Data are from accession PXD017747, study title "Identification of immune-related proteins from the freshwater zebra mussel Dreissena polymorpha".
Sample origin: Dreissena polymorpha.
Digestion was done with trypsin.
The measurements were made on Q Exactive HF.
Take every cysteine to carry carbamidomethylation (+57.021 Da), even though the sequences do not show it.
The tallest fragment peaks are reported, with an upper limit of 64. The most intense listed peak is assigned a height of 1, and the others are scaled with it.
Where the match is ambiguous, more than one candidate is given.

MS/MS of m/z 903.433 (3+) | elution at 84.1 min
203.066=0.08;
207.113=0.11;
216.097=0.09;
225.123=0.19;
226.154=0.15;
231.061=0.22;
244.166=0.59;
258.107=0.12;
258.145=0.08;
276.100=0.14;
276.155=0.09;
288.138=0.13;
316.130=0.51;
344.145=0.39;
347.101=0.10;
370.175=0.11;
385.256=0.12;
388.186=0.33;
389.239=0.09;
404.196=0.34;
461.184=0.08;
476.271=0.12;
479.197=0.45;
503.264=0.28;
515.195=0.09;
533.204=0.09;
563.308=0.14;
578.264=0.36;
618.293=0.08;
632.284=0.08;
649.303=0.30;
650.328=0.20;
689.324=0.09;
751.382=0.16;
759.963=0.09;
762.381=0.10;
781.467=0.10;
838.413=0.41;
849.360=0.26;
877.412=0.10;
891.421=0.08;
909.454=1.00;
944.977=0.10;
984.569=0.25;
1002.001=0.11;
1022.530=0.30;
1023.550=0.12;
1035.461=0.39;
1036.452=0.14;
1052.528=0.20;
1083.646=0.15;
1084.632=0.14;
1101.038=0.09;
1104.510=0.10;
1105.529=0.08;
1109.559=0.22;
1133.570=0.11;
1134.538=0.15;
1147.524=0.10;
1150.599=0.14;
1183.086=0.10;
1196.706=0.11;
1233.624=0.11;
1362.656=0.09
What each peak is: 203.066 a2, 226.154 y2-H2O, 231.061 b2, 244.166 y2, 344.145 b3, 347.101 int CAD, 404.196 y3, 503.264 y4, 618.293 y5, 689.324 y6, 849.360 y7, 909.454 y16^2+, 944.977 y17^2+, 1002.001 y18^2+, 1035.461 y9, 1052.528 y19^2+, 1101.038 y20-NH3^2+, 1109.559 y20^2+, 1134.538 y10, 1183.086 y21^2+, 1362.656 y12
Putative peptide: DDLFNTNASIVRDLVSVCADVCPK
Chance of being right: 90%
Modifications: only the fixed ones
Formula: C114H186N32O40S2
Calculated monoisotopic mass: 2707.2946 Da
Bond coverage: 16 of 23
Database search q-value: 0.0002
Protein: Malate dehydrogenase (DPMN_015917, A0A9D4S426)
Location: 111-134